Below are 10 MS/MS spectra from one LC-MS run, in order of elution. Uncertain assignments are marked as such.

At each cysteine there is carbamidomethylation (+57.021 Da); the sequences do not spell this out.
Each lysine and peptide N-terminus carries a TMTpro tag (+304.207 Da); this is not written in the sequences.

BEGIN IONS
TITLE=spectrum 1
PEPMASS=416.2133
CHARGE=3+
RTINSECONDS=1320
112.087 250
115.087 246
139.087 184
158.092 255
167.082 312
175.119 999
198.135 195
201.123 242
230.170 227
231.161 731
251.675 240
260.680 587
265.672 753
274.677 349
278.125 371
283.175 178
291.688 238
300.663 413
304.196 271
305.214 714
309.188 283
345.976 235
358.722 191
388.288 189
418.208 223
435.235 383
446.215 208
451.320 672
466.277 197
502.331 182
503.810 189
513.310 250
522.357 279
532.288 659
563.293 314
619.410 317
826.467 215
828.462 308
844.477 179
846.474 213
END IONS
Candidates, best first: {"SRS[Phospho]PPYR": "75%", "S[Phospho]RSPPYR": "20%"}
The doubt is over which residue is modified.
Matched peaks, taking the likeliest candidate: 112.087 = Imm-R-NH3; 158.092 = y1-NH3; 175.119 = y1; 265.672 = b2-H2O(2+); 274.677 = b2(2+); 305.214 = intact tag; 309.188 = b3-H3PO4(2+); 418.208 = y3-NH3; 435.235 = y3; 532.288 = y4

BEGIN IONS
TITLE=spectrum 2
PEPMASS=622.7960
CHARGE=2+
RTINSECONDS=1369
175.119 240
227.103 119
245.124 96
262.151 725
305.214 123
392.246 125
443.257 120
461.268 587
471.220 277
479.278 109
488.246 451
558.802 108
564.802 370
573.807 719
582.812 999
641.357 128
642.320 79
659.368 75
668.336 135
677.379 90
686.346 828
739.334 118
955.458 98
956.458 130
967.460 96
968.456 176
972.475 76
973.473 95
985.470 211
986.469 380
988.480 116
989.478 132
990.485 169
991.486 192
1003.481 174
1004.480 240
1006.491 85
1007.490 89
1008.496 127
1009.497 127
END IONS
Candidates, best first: {"SS[Phospho]PTPESR": "98%"}
Monoisotopic mass: 1243.5770 Da | Precursor mass error: +0.3 ppm
Matched peaks: 175.119 = y1; 227.103 = internal PE; 245.124 = y2-NH3; 262.151 = y2; 305.214 = intact tag; 392.246 = b1; 461.268 = b2-H3PO4; 471.220 = y4-NH3; 488.246 = y4; 573.807 = p-H3PO4(2+); 659.368 = b4-H3PO4; 668.336 = y6-H2O; 686.346 = y6; 739.334 = b4-H2O

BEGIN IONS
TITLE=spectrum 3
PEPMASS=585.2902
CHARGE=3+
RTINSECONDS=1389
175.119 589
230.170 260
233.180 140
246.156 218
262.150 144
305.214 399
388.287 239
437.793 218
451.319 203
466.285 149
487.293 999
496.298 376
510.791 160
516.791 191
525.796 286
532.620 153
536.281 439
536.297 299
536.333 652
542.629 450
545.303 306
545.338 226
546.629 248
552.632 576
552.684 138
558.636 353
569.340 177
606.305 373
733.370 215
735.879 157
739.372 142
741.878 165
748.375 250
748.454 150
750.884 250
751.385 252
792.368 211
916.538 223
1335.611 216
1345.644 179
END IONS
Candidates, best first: {"GEDGES[Phospho]TKSR": "65%", "GEDGEST[Phospho]KSR": "15%", "GEDGESTKS[Phospho]R": "10%"}
The doubt is over which residue is modified.
Matched peaks, taking the likeliest candidate: 175.119 = y1; 262.150 = y2; 305.214 = intact tag; 525.796 = y7-H3PO4(2+); 552.632 = p-H3PO4(3+); 606.305 = b3; 792.368 = b5

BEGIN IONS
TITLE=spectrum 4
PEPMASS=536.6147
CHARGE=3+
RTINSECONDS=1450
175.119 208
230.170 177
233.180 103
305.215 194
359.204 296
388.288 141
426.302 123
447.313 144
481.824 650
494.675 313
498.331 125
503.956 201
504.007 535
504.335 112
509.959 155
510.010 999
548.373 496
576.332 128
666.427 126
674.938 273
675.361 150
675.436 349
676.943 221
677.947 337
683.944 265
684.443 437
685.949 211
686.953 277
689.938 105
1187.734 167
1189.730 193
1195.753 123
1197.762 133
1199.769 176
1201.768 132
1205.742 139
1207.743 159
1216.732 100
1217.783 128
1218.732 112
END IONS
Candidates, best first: {"KEESS[Phospho]PSR": "80%", "KEES[Phospho]SPSR": "10%"}
The doubt is over which residue is modified.
Matched peaks, taking the likeliest candidate: 175.119 = y1; 305.215 = intact tag; 359.204 = y3; 503.956 = p-H3PO4(3+); 576.332 = b5-H3PO4(2+)

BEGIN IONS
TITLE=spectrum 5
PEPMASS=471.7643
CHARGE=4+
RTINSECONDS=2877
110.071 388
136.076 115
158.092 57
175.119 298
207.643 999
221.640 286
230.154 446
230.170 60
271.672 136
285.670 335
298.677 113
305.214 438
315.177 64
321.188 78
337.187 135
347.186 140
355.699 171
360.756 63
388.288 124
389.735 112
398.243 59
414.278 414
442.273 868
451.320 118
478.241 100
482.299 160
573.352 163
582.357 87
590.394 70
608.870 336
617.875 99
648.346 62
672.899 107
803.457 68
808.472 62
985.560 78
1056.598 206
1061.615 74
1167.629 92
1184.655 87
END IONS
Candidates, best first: {"HQAS[Phospho]INELKR": "99%"}
Monoisotopic mass: 1883.0275 Da | Precursor mass error: +0.3 ppm
Matched peaks: 110.071 = Imm-H; 158.092 = y1-NH3; 175.119 = y1; 221.640 = b1(2+); 285.670 = b2(2+); 305.214 = intact tag; 321.188 = b3(2+); 355.699 = b4-H3PO4(2+); 360.756 = y3(2+); 414.278 = a1; 442.273 = b1; 482.299 = y5(2+); 573.352 = y7-H3PO4(2+); 590.394 = y2-NH3; 608.870 = y8-H3PO4(2+); 672.899 = y9-H3PO4(2+)

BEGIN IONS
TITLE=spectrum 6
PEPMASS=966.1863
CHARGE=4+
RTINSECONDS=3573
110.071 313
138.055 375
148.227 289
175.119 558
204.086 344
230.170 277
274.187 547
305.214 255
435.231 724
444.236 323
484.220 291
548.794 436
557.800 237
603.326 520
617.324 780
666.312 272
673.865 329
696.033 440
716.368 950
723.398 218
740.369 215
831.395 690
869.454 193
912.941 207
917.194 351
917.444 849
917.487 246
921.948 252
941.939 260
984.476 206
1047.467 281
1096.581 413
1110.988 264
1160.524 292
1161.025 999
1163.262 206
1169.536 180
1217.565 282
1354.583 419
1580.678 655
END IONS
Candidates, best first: {"RHS[Phospho]SDINHLVTQGRES[Phospho]PEGSYTDDANQEVR": "50%", "RHSS[Phospho]DINHLVTQGRES[Phospho]PEGSYTDDANQEVR": "35%", "other": "15%"}
The doubt is over which residue is modified.
Matched peaks, taking the likeliest candidate: 110.071 = Imm-H; 175.119 = y1; 274.187 = y2; 305.214 = intact tag; 435.231 = b5-H3PO4(2+); 484.220 = b5(2+); 548.794 = b7-H3PO4(2+); 617.324 = b8-H3PO4(2+); 666.312 = b8(2+); 673.865 = b9-H3PO4(2+); 716.368 = y6; 723.398 = b10-H3PO4(2+); 831.395 = y7; 869.454 = b5-H3PO4; 1047.467 = y9; 1096.581 = b7-H3PO4; 1110.988 = y20-H3PO4(2+); 1160.524 = y21-H3PO4(2+); 1354.583 = y12; 1580.678 = y14

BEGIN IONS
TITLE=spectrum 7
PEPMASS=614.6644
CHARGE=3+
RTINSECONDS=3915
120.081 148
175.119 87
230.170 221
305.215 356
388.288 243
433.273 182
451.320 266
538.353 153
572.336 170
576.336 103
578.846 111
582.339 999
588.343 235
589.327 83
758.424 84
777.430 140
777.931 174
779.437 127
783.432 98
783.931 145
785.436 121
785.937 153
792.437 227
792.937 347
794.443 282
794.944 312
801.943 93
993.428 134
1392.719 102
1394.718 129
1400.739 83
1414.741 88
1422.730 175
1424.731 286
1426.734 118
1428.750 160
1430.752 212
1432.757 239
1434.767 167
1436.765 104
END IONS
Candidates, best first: {"QSS[Phospho]SRFNLSK": "35%", "QS[Phospho]SSRFNLSK": "35%", "QSSS[Phospho]RFNLSK": "15%"}
The doubt is over which residue is modified.
Matched peaks, taking the likeliest candidate: 120.081 = Imm-F; 305.215 = intact tag; 433.273 = b1; 451.320 = y1; 538.353 = y2; 589.327 = b3-H3PO4

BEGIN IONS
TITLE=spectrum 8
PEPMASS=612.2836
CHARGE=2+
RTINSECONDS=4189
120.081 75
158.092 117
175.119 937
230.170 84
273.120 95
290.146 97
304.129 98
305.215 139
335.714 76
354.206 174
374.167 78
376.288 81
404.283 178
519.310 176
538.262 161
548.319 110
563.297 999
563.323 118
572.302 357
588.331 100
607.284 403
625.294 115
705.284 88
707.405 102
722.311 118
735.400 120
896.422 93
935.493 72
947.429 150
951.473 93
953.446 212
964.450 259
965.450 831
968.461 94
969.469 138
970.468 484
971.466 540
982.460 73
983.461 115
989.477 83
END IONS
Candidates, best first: {"VDS[Phospho]FTDR": "99%"}
Monoisotopic mass: 1222.5556 Da | Precursor mass error: -2.4 ppm
Matched peaks: 120.081 = Imm-F; 158.092 = y1-NH3; 175.119 = y1; 273.120 = y2-NH3; 290.146 = y2; 305.215 = intact tag; 374.167 = y3-NH3; 376.288 = a1; 404.283 = b1; 519.310 = b2; 538.262 = y4; 563.297 = p-H3PO4(2+); 588.331 = b3-H3PO4; 607.284 = y5-H3PO4; 722.311 = y6-H3PO4; 735.400 = b4-H3PO4; 951.473 = b6-H3PO4

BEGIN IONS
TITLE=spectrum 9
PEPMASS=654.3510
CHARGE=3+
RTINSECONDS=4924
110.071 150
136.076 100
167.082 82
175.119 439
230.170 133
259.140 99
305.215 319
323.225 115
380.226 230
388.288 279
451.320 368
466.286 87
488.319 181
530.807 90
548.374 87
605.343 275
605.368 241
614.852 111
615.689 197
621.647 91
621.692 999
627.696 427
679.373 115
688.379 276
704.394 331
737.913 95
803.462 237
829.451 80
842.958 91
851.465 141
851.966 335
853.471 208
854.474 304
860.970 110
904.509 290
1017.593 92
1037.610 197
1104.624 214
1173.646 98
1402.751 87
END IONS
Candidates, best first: {"RTQS[Phospho]SLTVSEVLTR": "95%"}
Monoisotopic mass: 1960.0315 Da | Precursor mass error: -0.2 ppm
Matched peaks: 175.119 = y1; 259.140 = y2-NH3; 305.215 = intact tag; 380.226 = b4-H3PO4(2+); 488.319 = y4; 530.807 = b7-H3PO4(2+); 621.692 = p-H3PO4(3+); 688.379 = b10-H3PO4(2+); 704.394 = y6; 737.913 = b11-H3PO4(2+); 803.462 = y7; 904.509 = y8; 1017.593 = y9; 1104.624 = y10; 1173.646 = y11-H3PO4; 1402.751 = y13-H3PO4

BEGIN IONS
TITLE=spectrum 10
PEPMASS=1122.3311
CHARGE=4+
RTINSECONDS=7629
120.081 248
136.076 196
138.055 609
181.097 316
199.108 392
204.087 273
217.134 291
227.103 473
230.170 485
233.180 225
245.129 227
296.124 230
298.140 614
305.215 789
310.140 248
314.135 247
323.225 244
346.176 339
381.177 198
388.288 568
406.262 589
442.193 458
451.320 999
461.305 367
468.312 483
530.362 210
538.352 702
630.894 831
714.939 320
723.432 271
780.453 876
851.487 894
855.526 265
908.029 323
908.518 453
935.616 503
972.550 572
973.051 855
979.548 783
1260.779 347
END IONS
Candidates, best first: {"TPKPVEPAASDLEPFT[Phospho]PTDQSVTPEAIAQGGQSK": "35%", "TPKPVEPAASDLEPFTPTDQSVT[Phospho]PEAIAQGGQSK": "35%", "TPKPVEPAASDLEPFTPTDQS[Phospho]VTPEAIAQGGQSK": "15%", "TPKPVEPAASDLEPFTPT[Phospho]DQSVTPEAIAQGGQSK": "5%"}
The doubt is over which residue is modified.
Matched peaks, taking the likeliest candidate: 120.081 = Imm-F; 181.097 = internal PT-H2O; 199.108 = internal PT; 217.134 = internal PF-CO; 227.103 = internal EP; 245.129 = internal PF; 296.124 = internal PTD-H2O; 298.140 = internal EPA; 305.215 = intact tag; 314.135 = internal PTD; 406.262 = b1; 442.193 = internal PTDQ; 451.320 = y1; 468.312 = b3(2+); 530.362 = internal PK; 538.352 = y2; 630.894 = b6(2+); 714.939 = b8(2+); 723.432 = y4; 780.453 = y5; 851.487 = b11(2+); 855.526 = internal PKPVE; 908.029 = b12(2+); 908.518 = y6; 935.616 = b3; 972.550 = b13(2+); 973.051 = b13(2+) M+1; 979.548 = y7; 1260.779 = b6

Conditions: Species: Homo sapiens. Organoids were sonicated and digested with trypsin on S-Traps, then labelled in five TMTpro 16-plexes with a pooled reference channel. Peptides were split for high-pH reverse-phase fractionation (8 fractions) and Fe-NTA phosphopeptide enrichment (5 fractions), then analysed on an Orbitrap Fusion Lumos. Digestion protease: trypsin. Instrument = Orbitrap Fusion Lumos; fragmentation = HCD.